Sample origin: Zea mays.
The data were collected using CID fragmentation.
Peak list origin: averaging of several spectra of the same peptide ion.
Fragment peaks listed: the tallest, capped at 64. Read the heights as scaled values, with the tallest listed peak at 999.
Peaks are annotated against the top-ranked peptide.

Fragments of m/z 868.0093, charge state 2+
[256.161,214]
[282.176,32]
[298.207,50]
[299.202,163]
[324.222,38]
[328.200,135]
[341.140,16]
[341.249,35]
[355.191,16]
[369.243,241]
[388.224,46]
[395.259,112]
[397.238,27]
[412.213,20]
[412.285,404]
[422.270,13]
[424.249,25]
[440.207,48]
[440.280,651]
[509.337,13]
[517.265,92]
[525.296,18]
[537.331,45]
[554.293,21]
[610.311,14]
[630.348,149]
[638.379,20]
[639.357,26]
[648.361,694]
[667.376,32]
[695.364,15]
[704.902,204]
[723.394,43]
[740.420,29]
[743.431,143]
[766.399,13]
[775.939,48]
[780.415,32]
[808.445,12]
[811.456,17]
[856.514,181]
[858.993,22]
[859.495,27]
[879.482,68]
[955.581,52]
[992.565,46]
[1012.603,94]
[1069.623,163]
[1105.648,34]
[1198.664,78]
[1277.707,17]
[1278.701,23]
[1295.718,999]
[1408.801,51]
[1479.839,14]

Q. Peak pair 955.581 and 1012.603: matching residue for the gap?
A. Here the gap is 57.022, a match for glycine (G) with its residue mass of 57.021.

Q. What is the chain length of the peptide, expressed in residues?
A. Length: 17 residues.

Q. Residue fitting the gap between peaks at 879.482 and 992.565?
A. The step is 113.083; leucine or isoleucine (L/I) has residue mass 113.084 and matches it.

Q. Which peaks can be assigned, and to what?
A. 388.22 -> y3 +NVR; 517.27 -> y4 +E; 630.35 -> y5 +L; 743.43 -> y6 +L; 856.51 -> y7 +L; 955.58 -> y8 +V; 1012.60 -> y9 +G; 1069.62 -> y10 +G; 1198.66 -> y11 +E; 1295.72 -> y12 +P; 648.36 -> y12^2; 1408.80 -> y13 +L; 704.90 -> y13^2; 1479.84 -> y14 +A; 740.42 -> y14^2; 775.94 -> y15^2 +A; 811.46 -> y16^2 +A; 256.16 -> b3 +LAA; 440.28 -> b5 +AL; 537.33 -> b6 +P; 723.39 -> b8 +EG; 780.42 -> b9 +G; 879.48 -> b10 +V; 992.57 -> b11 +L; 1105.65 -> b12 +L; 1277.71 -> y12-H2O; 639.36 -> y12-H2O^2; 422.27 -> b5-H2O; 412.29 -> a5; 509.34 -> a6; 858.99 -> precursor-H2O^2; 282.18 -> ALP internal; 341.14 -> PEGG internal; 440.21 -> PEGGV internal; 859.50 -> precursor-H2O^2 isotope; 1278.70 -> y12-H2O isotope

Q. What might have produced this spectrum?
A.
#1 LAAALPEGGVLLLENVR	99%

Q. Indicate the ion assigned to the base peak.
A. m/z: 1295.718 | Ion: y12 | Description: the last 12 residues (PEGGVLLLENVR), charge 1+